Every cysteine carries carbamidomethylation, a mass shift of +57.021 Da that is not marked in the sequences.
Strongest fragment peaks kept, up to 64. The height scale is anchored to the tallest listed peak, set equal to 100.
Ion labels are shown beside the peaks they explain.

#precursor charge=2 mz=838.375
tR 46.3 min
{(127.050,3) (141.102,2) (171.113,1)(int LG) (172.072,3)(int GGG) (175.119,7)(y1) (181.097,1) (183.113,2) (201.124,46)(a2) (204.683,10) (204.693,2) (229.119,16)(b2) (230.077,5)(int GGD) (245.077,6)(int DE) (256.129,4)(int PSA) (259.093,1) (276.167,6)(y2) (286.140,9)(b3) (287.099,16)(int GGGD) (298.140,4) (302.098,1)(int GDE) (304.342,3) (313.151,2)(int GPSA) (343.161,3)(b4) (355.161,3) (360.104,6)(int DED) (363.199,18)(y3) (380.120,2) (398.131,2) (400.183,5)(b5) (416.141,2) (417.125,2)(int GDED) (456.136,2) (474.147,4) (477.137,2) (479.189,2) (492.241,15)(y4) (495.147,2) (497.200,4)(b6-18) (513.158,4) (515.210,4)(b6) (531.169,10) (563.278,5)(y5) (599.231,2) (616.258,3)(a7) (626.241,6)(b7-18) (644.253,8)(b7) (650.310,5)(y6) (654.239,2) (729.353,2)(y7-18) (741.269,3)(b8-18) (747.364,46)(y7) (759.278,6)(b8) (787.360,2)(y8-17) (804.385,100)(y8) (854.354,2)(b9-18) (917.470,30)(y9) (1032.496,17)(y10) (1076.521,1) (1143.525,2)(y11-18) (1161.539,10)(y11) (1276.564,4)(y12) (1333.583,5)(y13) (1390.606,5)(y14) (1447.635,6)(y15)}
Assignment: DLGGGDEDLGPSAESTR (confidence 99%)
Molecular formula: C66H106N20O31; Monoisotopic mass: 1674.7333 Da; Bonds covered: 15 of 16; Observed mass: 1674.735 Da; Peptide ends: one end was not made by the enzyme; Residues whose order the peaks leave open: D1-L2

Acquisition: Enzyme: trypsin. The instrument used was Q Exactive.